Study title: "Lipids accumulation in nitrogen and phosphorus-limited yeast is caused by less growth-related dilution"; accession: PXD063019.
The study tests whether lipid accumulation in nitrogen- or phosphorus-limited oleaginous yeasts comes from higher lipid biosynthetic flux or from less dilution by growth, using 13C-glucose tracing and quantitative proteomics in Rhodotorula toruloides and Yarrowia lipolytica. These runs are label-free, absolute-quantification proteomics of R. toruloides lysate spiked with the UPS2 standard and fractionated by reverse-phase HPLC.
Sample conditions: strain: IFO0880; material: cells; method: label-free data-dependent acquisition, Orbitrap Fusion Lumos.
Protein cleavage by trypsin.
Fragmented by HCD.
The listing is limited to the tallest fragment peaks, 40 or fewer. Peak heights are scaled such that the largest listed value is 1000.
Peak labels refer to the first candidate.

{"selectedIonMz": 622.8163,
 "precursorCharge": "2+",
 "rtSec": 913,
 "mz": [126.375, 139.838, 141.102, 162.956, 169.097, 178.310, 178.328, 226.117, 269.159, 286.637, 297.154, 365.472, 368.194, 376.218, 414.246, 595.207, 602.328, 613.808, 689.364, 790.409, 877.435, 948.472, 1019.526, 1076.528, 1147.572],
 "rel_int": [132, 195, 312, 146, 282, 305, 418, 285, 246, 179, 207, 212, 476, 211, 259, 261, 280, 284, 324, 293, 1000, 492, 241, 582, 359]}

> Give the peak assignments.
414.246 y4
602.328 y6 +ST
689.364 y7 +S
790.409 y8 +T
877.435 y9 +S
948.472 y10 +A
1019.526 y11 +A
1076.528 y12 +G
1147.572 y13 +A
169.097 b2 +PA
226.117 b3 +G
297.154 b4 +A
368.194 b5 +A
141.102 a2
269.159 a4
613.808 prec-H2O++

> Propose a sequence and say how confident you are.
PAGAASTSSTPAAR, probability 0.99

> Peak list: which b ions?
b2, b3, b4 and b5.

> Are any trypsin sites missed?
The peptide contains none.

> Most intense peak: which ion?
Identity of m/z 877.435: y9 - the last 9 residues (STSSTPAAR), charge 1+.

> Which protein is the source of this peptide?
Ubiquilin (AAT19DRAFT_15914, A0A2T0A562, Rhodotorula toruloides), residues 116 to 129; it is shared, with other genes numbering 3.